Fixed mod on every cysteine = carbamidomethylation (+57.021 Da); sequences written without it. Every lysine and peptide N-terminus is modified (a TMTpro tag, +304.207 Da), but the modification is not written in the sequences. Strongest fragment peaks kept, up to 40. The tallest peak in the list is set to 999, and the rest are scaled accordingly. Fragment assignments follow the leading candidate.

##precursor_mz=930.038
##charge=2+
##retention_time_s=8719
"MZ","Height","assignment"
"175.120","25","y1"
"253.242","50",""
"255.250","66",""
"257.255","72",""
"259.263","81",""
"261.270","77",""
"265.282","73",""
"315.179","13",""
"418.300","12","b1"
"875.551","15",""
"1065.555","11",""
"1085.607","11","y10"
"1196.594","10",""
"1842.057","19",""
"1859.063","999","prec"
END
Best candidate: LAAVDATVNQVLANR (60%)
Neutral mass: 1858.061 Da

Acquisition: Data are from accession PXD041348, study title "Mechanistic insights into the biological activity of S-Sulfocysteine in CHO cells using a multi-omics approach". Species sampled: Cricetulus griseus. Sample details: run type: fraction series; strain: CHO-K1 GS; material: cells; extract: tryptic peptides, high pH reversed-phase fraction; fraction: fraction 3. Proteolysis: trypsin. For these measurements the instrument was timsTOF Pro.